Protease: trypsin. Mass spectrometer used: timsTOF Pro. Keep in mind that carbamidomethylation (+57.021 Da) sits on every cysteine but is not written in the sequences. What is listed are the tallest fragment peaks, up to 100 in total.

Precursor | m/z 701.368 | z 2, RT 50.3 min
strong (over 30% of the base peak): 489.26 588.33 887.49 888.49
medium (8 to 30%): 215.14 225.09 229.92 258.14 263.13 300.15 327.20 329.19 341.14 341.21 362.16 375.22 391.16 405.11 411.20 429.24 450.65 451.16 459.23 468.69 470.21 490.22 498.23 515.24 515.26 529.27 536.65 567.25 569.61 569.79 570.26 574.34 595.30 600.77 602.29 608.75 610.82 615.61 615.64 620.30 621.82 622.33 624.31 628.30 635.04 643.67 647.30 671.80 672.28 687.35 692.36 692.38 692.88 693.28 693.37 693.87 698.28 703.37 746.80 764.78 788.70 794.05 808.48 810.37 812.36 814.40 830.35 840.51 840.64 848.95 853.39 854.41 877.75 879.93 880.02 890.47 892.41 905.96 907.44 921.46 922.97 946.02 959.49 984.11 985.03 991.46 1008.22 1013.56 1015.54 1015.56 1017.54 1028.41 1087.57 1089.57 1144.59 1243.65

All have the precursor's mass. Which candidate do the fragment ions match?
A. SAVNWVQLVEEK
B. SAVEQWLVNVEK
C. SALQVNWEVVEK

The answer is B, SAVEQWLVNVEK.

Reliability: 99%
Labelled peaks: 375.22 is y3 | 489.26 is y4 | 588.33 is y5 | 887.49 is y7 | 1015.56 is y8 | 1144.59 is y9 | 1243.65 is y10 | 622.33 is y10 2+ | 258.14 is b3 | 515.24 is b5 | 814.40 is b7 | 692.36 is p-H2O 2+